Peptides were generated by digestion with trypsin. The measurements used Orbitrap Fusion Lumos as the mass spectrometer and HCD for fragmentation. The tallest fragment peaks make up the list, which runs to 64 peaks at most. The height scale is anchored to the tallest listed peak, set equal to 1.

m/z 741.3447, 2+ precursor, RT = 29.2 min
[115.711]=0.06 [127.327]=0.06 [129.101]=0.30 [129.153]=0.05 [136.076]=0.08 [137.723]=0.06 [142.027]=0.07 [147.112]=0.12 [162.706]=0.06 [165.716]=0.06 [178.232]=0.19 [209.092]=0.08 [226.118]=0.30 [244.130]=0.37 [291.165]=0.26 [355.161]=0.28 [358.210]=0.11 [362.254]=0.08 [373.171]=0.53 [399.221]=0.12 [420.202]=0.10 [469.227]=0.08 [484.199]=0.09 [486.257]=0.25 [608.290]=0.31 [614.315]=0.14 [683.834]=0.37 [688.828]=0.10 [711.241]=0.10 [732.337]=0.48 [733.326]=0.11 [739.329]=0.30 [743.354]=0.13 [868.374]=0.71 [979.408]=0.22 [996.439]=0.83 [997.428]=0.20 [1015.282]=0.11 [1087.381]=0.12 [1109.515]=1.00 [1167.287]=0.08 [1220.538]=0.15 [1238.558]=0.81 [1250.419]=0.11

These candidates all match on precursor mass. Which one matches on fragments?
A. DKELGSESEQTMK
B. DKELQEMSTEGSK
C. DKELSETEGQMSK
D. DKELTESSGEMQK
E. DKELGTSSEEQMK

Which one? B, DKELQEMSTEGSK. Matched ions (b and y): 8 for A, 15 for B, 8 for C, 8 for D and 8 for E.

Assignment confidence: 0.99
Matched peaks:
* 1109.515 = y10
* 996.439 = y9
* 1238.558 = y11
* 868.374 = y8
* 373.171 = b3
* 732.337 = prec-H2O(2+)
* 683.834 = y12(2+)
* 244.130 = b2
* 608.290 = y6
* 739.329 = y7
* 226.118 = b2-H2O
* 129.101 = y1-H2O
* 355.161 = b3-H2O
* 291.165 = y3
* 486.257 = b4
* 979.408 = y9-NH3
* 1220.538 = y11-H2O
* 614.315 = b5
* 743.354 = b6
* 147.112 = y1
* 420.202 = y4
* 469.227 = b4-NH3